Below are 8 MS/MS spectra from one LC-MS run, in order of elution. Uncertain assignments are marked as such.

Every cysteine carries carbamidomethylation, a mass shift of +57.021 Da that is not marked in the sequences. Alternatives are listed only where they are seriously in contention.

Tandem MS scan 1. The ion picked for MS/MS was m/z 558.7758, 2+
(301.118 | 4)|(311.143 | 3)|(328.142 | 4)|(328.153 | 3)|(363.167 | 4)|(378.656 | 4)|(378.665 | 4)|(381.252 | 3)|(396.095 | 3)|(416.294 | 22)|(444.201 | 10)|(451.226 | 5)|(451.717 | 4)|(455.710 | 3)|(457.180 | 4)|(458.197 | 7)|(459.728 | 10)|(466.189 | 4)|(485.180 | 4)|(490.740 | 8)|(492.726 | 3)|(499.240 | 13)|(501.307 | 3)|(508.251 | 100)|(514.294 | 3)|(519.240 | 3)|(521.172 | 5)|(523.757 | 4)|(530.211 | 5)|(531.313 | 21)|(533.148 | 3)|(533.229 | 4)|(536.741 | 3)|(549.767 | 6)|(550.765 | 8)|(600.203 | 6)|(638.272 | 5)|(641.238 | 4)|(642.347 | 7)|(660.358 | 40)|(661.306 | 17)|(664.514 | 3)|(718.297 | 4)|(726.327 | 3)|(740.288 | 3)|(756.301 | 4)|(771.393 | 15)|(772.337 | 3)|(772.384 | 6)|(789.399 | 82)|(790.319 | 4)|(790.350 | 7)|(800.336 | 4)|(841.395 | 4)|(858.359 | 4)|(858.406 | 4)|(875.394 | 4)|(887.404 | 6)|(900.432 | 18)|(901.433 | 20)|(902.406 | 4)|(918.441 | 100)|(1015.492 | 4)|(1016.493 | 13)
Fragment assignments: 918.441 (y7); 508.251 (y8^2); 789.399 (y6); 660.358 (y5); 416.294 (y3); 531.313 (y4); 901.433 (y7-18 M+1); 900.432 (y7-18); 771.393 (y6-18); 499.240 (y8-18^2); 459.728 (y7^2); 642.347 (y5-18); 772.384 (y6-17); 549.767 (prec-18^2); 530.211 (int. EEDR); 1015.492 (y8); 457.180 (b4); 485.180 (int. PEEE); 514.294 (y4-17); 328.153 (b3)
Proposed sequence: TPEEEDRLK (99%)

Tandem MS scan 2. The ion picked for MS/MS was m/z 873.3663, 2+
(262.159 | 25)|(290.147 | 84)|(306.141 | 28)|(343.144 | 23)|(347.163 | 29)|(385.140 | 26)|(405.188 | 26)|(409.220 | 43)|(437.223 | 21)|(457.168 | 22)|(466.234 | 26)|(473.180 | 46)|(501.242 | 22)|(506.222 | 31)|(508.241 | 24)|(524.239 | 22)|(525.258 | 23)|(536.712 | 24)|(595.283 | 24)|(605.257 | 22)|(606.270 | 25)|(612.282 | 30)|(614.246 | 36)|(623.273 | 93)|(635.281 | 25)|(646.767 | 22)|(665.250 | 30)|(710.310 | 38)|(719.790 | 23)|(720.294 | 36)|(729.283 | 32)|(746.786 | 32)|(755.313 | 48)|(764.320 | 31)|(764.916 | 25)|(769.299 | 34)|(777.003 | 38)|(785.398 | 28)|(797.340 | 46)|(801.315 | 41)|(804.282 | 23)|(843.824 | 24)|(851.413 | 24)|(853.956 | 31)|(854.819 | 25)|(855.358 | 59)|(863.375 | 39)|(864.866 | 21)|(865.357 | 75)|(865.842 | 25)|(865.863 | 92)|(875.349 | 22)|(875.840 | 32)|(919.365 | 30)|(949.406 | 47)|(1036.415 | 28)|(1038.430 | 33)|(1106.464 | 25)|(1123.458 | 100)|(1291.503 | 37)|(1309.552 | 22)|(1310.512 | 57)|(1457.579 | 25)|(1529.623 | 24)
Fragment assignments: 1123.458 (y11); 623.273 (b6); 290.147 (b3); 755.313 (y15-18^2); 949.406 (y9); 797.340 (b8); 409.220 (a4); 710.310 (b7); 1291.503 (y13-18); 720.294 (y14-17^2); 764.320 (y15^2); 262.159 (a3); 635.281 (y5); 595.283 (a6); 719.790 (y14-18^2); 646.767 (y13-17^2); 1309.552 (y13); 864.866 (prec-17^2); 437.223 (b4)
Proposed sequence: FAAFGESSSSGT(-h2o)EMNNK (15%); else FAAFGESSS(-h2o)SGTEMNNK (10%); else FAAFGESSSS(-h2o)GTEMNNK (10%)
Positional isomers that this scan does not fully resolve.

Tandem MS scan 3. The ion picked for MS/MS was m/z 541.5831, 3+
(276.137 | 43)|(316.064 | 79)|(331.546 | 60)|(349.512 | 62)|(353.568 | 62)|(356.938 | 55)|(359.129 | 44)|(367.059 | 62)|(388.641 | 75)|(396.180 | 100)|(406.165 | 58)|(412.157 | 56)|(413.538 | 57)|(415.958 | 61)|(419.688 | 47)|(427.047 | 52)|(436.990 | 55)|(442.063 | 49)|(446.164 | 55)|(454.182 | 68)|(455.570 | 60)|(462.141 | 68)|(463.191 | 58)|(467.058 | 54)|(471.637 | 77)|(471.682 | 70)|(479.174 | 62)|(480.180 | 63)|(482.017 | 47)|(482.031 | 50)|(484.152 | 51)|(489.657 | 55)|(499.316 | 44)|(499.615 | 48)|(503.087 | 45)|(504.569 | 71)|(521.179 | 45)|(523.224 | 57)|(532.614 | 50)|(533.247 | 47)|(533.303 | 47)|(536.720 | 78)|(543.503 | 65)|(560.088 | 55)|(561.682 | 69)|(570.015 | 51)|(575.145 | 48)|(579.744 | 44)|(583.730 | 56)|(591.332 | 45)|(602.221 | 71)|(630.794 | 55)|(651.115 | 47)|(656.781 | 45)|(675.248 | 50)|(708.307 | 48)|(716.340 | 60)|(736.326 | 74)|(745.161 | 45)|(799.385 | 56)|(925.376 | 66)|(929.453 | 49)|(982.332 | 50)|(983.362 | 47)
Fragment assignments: -
Proposed sequence: none found

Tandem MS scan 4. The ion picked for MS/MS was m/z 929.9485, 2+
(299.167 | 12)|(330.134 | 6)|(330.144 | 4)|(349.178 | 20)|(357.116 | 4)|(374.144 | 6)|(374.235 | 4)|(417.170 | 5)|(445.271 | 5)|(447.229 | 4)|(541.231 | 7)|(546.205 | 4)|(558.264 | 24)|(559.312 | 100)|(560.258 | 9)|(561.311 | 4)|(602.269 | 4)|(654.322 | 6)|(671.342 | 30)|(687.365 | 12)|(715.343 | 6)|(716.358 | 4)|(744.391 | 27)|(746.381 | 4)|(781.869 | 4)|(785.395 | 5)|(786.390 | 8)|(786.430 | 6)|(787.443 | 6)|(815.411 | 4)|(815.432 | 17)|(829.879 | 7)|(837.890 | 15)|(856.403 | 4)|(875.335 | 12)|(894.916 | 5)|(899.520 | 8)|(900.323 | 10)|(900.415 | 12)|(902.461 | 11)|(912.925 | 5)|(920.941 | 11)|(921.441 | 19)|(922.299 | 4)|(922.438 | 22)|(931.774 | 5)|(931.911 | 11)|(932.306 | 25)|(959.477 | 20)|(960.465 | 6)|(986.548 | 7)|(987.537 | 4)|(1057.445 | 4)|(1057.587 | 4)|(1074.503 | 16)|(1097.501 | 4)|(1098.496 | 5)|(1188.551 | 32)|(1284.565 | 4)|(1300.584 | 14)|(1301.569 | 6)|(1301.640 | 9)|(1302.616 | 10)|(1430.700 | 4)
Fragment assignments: 559.312 (y5); 1188.551 (y12); 671.342 (b6); 744.391 (y7); 558.264 (b5); 959.477 (y10); 349.178 (y3); 921.441 (prec-17^2); 815.432 (y8); 1074.503 (y11); 837.890 (y16^2); 1300.584 (b13); 299.167 (b3); 900.415 (b8); 687.365 (y6); 920.941 (prec-18^2); 902.461 (y9); 1301.640 (y13); 541.231 (b5-17); 374.144 (int. NMQ); 654.322 (b6-17); 715.343 (y14^2); 785.395 (b7); 1098.496 (b11-17); 1097.501 (b11-18)
Proposed sequence: AINMQLNN(deam)GSAGQPISSR (99%)

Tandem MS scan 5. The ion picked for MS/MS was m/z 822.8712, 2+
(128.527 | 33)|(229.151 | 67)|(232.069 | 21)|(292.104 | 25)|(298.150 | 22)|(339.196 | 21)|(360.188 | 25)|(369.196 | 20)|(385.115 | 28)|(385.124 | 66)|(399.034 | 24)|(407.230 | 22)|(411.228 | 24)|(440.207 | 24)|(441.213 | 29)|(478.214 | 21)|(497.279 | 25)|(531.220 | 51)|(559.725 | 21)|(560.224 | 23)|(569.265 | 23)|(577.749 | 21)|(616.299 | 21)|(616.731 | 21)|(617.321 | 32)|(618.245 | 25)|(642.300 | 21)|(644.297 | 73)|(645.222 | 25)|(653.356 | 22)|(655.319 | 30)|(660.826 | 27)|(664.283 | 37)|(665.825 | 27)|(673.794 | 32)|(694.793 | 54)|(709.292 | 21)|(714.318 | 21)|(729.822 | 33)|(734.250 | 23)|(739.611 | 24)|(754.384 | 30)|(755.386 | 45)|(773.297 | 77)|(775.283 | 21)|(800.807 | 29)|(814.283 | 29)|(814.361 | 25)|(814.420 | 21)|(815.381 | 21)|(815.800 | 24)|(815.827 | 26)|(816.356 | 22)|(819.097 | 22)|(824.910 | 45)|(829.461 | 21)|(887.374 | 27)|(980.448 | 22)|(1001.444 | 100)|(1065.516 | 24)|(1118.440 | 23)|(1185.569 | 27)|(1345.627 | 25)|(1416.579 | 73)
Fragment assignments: 1001.444 (y8); 644.297 (b6); 1416.579 (b12); 229.151 (y2); 385.124 (int. SCH); 531.220 (b5); 664.283 (y11-18^2); 617.321 (y5); 754.384 (y6); 1185.569 (y10); 814.361 (prec-17^2); 1345.627 (y11)
Proposed sequence: DAICAISCHPYQPL (99%)

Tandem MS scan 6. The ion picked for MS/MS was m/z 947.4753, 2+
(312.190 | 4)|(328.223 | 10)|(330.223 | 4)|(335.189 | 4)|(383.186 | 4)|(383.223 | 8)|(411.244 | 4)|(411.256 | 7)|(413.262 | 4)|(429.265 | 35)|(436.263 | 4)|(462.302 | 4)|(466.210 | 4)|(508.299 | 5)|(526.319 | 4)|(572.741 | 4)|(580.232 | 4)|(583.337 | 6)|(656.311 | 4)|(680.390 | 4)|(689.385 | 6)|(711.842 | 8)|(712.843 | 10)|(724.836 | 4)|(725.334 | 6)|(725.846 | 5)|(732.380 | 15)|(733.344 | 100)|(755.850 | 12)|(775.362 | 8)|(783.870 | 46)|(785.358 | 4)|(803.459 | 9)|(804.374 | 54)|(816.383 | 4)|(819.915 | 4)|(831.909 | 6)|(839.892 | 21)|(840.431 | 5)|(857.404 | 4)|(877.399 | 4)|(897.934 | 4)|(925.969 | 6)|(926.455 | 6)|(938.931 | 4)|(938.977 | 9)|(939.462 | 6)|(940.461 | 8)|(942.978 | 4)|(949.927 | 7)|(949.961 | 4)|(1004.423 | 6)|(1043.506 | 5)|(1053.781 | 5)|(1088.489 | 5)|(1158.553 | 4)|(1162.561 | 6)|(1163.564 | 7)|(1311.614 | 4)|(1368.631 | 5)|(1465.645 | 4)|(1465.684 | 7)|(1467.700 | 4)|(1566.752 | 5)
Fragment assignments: 733.344 (y13^2); 783.870 (y14^2); 429.265 (b4); 732.380 (y6); 328.223 (b3); 938.977 (prec-17^2); 775.362 (y14-17^2); 411.256 (b4-18); 1465.684 (y13); 1163.564 (b11 M+1); 1162.561 (b11); 725.334 (y13-17^2 M+1); 831.909 (y15-17^2); 583.337 (b6); 1368.631 (y12); 508.299 (b5-18); 1566.752 (y14); 680.390 (b7); 724.836 (y13-17^2); 312.190 (int. LTP); 1311.614 (y11); 526.319 (b5); 656.311 (y11^2); 335.189 (y3); 580.232 (int. PGDYF)
Proposed sequence: TLLTPGPGDYFPEK(carb)STK (85%)

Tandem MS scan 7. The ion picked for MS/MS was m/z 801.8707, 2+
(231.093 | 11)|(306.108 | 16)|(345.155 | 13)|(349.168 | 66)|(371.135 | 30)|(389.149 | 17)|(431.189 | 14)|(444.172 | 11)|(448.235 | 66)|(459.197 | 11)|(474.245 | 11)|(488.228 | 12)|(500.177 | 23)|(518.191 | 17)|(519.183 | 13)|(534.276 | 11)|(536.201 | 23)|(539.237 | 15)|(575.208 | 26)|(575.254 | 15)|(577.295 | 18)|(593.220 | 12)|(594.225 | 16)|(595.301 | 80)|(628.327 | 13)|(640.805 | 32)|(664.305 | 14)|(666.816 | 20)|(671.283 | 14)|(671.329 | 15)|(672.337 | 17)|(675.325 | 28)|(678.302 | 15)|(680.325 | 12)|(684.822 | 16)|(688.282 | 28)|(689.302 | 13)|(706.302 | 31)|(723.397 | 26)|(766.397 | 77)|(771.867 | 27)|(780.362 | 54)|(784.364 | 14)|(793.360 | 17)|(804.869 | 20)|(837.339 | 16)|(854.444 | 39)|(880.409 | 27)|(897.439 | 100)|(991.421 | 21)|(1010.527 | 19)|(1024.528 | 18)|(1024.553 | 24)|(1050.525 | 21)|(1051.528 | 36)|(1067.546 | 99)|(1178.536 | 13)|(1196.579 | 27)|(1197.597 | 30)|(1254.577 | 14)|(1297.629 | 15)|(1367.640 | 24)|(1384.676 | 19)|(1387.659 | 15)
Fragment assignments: 897.439 (y7); 1067.546 (y9); 595.301 (y5); 766.397 (y6); 349.168 (y3); 448.235 (y4); 640.805 (y11-17^2); 706.302 (b7); 688.282 (b7-18); 1196.579 (y10); 880.409 (y7-17); 575.208 (b6-18); 1367.640 (y12-17); 536.201 (b5); 991.421 (b9-17); 1050.525 (y9-17); 1010.527 (y8); 1384.676 (y12); 577.295 (y5-18); 389.149 (b4-18); 518.191 (b5-18); 793.360 (prec-17^2); 837.339 (b8); 306.108 (b3); 1297.629 (y11); 678.302 (a7); 431.189 (int. EGLM); 1254.577 (b11); 593.220 (b6); 231.093 (int. TE); 534.276 (y9^2)
Proposed sequence: SMSTEGLMK(carb)FVDSK (90%)

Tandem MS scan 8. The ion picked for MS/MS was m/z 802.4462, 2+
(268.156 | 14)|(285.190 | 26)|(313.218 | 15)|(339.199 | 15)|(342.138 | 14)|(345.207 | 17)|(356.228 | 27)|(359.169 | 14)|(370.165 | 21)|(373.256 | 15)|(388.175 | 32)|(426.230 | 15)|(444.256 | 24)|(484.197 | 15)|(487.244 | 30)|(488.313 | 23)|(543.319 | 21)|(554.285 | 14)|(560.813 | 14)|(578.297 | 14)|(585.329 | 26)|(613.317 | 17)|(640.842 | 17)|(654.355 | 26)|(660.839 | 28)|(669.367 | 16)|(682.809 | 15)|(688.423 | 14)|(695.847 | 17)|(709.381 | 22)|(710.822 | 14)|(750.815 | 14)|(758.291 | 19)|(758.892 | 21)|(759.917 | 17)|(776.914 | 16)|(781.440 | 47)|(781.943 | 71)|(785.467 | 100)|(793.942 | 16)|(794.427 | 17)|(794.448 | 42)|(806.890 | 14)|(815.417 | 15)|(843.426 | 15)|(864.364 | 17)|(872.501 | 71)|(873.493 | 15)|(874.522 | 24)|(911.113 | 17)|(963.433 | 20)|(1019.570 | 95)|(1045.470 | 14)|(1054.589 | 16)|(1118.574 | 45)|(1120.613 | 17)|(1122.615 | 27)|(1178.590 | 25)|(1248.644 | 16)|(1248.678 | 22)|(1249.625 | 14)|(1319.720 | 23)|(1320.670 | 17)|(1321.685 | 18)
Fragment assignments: 785.467 (y7); 1019.570 (y9); 872.501 (y8); 356.228 (b3); 285.190 (b2); 585.329 (b5); 1319.720 (y12); 488.313 (y4); 1248.678 (y11); 1120.613 (y10); 793.942 (prec-17^2); 339.199 (b3-17); 560.813 (y10^2); 688.423 (y6)
Proposed sequence: K(carb)LAQTFSPSIDILK (90%)

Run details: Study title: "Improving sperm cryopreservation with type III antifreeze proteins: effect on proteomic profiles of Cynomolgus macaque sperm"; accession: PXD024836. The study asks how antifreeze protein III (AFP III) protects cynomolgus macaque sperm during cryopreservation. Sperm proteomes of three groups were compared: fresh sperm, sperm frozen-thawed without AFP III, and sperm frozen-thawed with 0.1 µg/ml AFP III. Conditions of this sample: organism: Macaca fascicularis; material: sperm. Protein digestion was performed with trypsin. The peptides were measured on timsTOF Pro.